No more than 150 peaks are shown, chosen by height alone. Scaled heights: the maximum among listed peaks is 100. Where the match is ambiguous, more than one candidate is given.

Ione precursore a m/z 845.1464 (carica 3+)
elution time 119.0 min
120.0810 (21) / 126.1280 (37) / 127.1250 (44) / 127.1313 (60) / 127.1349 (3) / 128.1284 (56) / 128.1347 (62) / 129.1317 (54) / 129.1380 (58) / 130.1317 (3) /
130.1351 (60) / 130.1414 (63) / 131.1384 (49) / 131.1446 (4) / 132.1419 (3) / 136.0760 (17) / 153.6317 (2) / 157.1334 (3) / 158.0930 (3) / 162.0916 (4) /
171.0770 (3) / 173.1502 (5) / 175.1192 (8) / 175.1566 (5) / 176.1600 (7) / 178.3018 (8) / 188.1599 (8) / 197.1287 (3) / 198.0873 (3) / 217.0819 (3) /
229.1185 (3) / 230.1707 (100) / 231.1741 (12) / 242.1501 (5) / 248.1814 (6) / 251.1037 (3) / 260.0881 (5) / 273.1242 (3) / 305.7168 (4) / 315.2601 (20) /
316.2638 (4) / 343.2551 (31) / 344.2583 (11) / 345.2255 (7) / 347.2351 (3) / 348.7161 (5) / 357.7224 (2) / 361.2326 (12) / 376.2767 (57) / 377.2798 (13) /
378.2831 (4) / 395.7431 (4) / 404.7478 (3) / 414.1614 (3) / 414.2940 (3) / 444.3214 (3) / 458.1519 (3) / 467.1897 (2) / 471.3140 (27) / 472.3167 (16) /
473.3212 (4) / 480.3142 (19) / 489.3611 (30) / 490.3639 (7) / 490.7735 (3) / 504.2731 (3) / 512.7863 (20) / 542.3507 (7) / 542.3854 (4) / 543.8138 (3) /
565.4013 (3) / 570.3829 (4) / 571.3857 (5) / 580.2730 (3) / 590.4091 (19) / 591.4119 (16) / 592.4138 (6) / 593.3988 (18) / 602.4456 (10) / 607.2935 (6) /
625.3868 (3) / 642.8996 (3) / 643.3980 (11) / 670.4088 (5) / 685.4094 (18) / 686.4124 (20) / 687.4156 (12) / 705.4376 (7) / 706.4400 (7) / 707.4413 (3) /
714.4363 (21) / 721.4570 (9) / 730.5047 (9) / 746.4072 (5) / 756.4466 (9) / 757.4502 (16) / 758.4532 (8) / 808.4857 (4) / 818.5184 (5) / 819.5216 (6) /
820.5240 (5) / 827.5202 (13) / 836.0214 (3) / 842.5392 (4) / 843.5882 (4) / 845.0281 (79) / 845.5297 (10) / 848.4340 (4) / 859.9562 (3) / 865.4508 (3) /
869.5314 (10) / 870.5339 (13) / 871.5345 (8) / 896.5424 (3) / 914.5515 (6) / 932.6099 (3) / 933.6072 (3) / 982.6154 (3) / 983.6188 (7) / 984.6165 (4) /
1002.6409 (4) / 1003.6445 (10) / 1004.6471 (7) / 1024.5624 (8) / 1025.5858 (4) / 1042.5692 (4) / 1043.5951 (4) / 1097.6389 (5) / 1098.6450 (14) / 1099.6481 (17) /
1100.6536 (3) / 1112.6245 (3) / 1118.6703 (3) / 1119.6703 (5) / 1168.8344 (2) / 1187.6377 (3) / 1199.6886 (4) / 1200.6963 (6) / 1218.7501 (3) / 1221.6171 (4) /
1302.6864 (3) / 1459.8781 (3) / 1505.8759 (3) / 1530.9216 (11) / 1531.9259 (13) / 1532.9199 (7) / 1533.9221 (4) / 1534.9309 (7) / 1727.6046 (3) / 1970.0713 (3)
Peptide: (+229.16)-ALQTALSESGDSSDVLQILK(+229.16)
Posterior probability: 98%
Elemental formula: C104[13C]8H191N25[15N]2O38
Monoisotopic mass: 2532.4052 Da
Precursor error: +4.8 ppm
Intensity explained: 50%
Backbone bonds with an ion: 12 of 19
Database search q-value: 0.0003
Protein: Tumor necrosis factor receptor type 1-associated DEATH domain protein (Tradd, Q3U0V2)
Protein's organism: Mus musculus
Precursor neutral mass: 2532.417 Da
Residues the ladder does not order: A1-L2, S9-D11, S12-L16
Peaks accounted for: 230.1707: cleaved tag; 130.1414: tag reporter; 128.1347: tag reporter; 127.1313: tag reporter; 130.1351: tag reporter; 129.1380: tag reporter; 376.2767: y1; 128.1284: tag reporter; 129.1317: tag reporter; 131.1384: tag reporter; 127.1250: tag reporter; 126.1280: tag reporter; 489.3611: y2; 714.4363: b5; 377.2798: y1 isotope; 827.5202: b6; 231.1741: cleaved tag isotope; 643.3980: b4; 602.4456: y3; 730.5047: y4; 490.3639: y2 isotope; 542.3507: b3; 914.5515: b7; 260.0881: internal-SGD; 1025.5858: b8-H2O; 378.2831: y1 2nd isotope; 1043.5951: b8; 131.1446: tag reporter; 625.3868: b4-H2O; 127.1349: tag reporter; 130.1317: tag reporter; 414.2940: b2; 896.5424: b7-H2O; 132.1419: tag reporter isotope; 1302.6864: b11; 1112.6245: b9-H2O
Further peaks fit a co-eluting peptide: (+229.16)-LQVDALIDTIK(+229.16) [z=2] - 471.3140: b2; 570.3829: b3; 590.4091: y3; 685.4094: b4; 705.4376: y4; 756.4466: b5; 818.5184: y5; 869.5314: b6; 982.6154: b7; 1002.6409: y7; 1097.6389: b8

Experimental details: The sample under study is from Mus musculus. Experimental condition: material: spinal cord, Triton X-100 insoluble fraction; extract: 0.5% Triton X-100 insoluble fraction. Protease for the digest: trypsin. Measurements were performed with Orbitrap Fusion Lumos as the instrument.